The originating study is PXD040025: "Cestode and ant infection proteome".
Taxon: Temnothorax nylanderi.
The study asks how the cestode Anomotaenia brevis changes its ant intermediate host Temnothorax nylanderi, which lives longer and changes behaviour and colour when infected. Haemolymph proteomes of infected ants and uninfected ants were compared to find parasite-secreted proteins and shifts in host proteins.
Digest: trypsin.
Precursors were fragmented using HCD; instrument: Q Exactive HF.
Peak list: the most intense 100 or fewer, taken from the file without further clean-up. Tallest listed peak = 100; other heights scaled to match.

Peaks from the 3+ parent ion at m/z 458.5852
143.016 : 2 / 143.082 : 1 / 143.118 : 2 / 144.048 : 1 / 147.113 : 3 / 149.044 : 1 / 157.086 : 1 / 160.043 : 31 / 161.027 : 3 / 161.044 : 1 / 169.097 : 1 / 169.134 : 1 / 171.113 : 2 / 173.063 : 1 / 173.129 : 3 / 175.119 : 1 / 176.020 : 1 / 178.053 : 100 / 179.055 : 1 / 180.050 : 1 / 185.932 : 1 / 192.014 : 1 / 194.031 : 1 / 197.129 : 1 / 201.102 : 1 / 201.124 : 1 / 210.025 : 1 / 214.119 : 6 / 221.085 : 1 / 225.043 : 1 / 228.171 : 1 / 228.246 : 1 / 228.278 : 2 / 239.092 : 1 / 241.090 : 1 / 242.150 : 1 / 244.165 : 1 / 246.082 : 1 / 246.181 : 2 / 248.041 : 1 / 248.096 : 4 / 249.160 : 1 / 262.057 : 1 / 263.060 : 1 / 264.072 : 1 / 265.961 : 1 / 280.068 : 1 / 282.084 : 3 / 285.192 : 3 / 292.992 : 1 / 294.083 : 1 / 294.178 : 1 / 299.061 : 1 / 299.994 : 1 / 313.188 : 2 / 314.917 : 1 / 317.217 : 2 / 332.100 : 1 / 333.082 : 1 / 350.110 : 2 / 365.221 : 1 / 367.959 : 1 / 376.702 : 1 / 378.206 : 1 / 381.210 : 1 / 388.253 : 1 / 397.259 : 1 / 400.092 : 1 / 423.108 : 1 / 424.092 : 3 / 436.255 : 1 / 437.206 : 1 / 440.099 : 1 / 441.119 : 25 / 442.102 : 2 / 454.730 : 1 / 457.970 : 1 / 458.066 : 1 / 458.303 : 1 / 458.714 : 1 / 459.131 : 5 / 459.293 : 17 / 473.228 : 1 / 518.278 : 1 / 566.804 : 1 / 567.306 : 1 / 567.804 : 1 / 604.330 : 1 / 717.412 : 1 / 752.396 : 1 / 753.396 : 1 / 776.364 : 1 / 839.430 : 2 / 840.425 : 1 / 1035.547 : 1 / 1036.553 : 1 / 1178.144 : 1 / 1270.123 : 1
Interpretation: VAAPPVSPEEHLK - 75%
What each peak is: 143.12: a2 | 147.11: y1 | 171.11: b2 | 242.15: b3 | 376.70: y6++ | 378.21: y10+++ | 397.26: y3 | 436.26: b5 | 518.28: y9++ | 566.80: y10++ | 567.31: y10++ iso1 | 567.80: y10++ iso2 | 752.40: y6 | 753.40: y6 iso1 | 839.43: y7 | 1035.55: y9 | 1036.55: y9 iso1